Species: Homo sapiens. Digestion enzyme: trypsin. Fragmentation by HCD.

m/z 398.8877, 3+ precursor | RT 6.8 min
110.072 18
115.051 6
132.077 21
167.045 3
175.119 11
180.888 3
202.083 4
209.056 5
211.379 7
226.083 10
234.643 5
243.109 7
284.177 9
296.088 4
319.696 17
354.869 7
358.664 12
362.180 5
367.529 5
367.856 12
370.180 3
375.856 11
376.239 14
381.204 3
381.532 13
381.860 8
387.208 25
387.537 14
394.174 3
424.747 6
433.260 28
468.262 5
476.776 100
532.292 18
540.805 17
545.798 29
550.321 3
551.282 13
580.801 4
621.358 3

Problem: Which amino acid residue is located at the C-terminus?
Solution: Arginine [R].

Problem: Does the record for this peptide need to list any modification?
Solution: Nope.

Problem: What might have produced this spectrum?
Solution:
1. NQSNLAVHRR | 99%

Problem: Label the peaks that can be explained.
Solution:
- y1, 175.12
- y3++, 234.64
- y4++, 284.18
- y5++, 319.70
- y6++, 376.24
- y7++, 433.26
- y8++, 476.78
- y9++, 540.81
- b2, 243.11
- y4-NH3, 550.32
- y5-NH3, 621.36
- y7-NH3++, 424.75
- y8-NH3++, 468.26
- y9-NH3++, 532.29
- b2-NH3, 226.08
- internal SN, 202.08
- imm. H, 110.07

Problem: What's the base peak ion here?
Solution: The ion y8++ gives the peak at m/z 476.776; it corresponds to the last 8 residues (SNLAVHRR), charge 2+.

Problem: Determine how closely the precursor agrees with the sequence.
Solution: The expected m/z is 398.8865, making the error +2.9 ppm.